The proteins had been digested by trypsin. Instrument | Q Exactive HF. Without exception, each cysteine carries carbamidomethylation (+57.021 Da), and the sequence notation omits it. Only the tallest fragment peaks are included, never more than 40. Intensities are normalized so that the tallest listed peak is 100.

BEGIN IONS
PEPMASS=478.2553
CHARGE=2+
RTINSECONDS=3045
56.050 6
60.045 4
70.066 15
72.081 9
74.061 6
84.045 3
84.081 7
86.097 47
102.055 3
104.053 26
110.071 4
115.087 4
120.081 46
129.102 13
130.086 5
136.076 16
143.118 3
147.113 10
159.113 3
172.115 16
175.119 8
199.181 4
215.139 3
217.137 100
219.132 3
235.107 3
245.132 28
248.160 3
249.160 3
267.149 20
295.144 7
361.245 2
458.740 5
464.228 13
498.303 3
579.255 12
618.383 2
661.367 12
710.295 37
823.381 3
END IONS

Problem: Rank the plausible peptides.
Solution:
#1 FFYHLTK: 0.99

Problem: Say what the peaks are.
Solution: y1+ 147.113, y2+ 248.160, y3+ 361.245, y4+ 498.303, y5+ 661.367, b2+ 295.144, y1-H2O+ 129.102, y1-NH3+ 130.086, a2+ 267.149, imm T 74.061, imm K-NH3 84.081, imm L/I 86.097, imm H 110.071, imm F 120.081, imm Y 136.076
Further peaks fit a co-eluting peptide: MIMDSAMR/2 at m/z 477.71, with y1+ 175.119, b2+ 245.132, y4+ 464.228, y5+ 579.255, y6+ 710.295, y7+ 823.381